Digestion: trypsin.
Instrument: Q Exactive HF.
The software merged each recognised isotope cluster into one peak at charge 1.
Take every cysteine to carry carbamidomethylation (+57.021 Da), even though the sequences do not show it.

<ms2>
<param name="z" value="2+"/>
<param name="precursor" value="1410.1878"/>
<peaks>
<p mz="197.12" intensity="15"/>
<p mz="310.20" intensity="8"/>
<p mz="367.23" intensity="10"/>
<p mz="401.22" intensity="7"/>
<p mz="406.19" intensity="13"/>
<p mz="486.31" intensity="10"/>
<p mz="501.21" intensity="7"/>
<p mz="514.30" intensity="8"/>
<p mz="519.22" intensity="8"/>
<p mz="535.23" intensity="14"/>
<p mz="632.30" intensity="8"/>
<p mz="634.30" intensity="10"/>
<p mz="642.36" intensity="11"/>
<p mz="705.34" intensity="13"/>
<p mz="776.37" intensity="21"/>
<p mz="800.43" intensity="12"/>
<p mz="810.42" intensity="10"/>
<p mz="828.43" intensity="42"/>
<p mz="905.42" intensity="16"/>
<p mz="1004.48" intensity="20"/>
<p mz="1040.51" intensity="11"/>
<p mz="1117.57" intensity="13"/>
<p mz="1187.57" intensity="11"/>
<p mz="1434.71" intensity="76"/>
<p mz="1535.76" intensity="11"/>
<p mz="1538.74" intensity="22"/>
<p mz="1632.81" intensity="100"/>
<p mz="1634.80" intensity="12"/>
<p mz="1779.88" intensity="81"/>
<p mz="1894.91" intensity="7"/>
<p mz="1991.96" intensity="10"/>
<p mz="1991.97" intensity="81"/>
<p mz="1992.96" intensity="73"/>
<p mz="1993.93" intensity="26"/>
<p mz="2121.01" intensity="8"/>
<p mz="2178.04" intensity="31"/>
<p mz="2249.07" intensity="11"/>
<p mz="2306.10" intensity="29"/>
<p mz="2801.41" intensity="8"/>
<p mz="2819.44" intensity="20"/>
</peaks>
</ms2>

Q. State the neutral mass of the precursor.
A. In daltons, 2818.361, from (m/z − 1.00728) × 2.

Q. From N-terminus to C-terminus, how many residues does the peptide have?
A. 27 residues long.

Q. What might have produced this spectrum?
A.
1. PVIGFGAGEPDFPTPGYIVEAAVEACR: 0.99

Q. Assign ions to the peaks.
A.
406.19	y3
535.23	y4
634.30	y5
705.34	y6
776.37	y7
905.42	y8
1004.48	y9
1117.57	y10
1434.71	y13
1535.76	y14
1632.81	y15
1779.88	y16
1894.91	y17
1991.96	y18
2121.01	y19
2178.04	y20
2249.07	y21
2306.10	y22
514.30	b5
642.36	b7
828.43	b9
1040.51	b11
1187.57	b12
810.42	b9-H2O
486.31	a5
800.43	a9

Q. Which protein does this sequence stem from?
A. Aminotransferase (SRIMR7_22210, A0ABY3Z8T3), residues 46 to 72.